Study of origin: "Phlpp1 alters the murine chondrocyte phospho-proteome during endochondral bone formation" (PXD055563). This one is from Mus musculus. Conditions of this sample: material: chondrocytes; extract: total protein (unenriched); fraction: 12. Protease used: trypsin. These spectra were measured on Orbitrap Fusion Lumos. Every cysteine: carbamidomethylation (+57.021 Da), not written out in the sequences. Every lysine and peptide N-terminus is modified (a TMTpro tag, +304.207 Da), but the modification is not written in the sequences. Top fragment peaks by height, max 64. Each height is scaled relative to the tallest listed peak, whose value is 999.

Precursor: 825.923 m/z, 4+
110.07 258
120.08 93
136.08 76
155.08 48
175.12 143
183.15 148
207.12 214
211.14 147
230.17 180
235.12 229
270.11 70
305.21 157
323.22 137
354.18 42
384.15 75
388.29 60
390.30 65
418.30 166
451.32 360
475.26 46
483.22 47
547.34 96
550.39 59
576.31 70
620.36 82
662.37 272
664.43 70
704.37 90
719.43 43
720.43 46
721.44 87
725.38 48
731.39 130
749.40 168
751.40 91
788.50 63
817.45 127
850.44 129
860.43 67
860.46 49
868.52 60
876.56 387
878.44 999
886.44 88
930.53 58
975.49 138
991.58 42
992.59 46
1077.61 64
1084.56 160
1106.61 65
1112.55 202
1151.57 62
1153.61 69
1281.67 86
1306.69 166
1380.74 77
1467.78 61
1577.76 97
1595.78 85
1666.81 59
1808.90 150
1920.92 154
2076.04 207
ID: IEDSEPHIPLIDDTDAEDDAPTKR - confident
Mods: only the fixed ones
Molecular formula: C129[13C]14H228N32[15N]4O52
Taxon: Mus musculus
Observed mass: 3299.663 Da
Order not fixed by the main ion series: P9-D15, A16-E17, A20-K23
Peak identities: imm. H at 110.07, y1+ at 175.12, internal IP-CO at 183.15, internal PH-CO at 207.12, internal IP at 211.14, internal PH at 235.12, whole tag at 305.21, a1+ at 390.30, b1+ at 418.30, b2+ at 547.34, b3+ at 662.37, b4-H2O+ at 731.39, b4+ at 749.40, a5+ at 850.44, b5-H2O+ at 860.43, y5+ at 876.56, b5+ at 878.44, b6+ at 975.49, y6+ at 991.58, y6+ isotope at 992.59, a7+ at 1084.56, y7+ at 1106.61, b7+ at 1112.55, y9+ at 1306.69, y16+ at 2076.04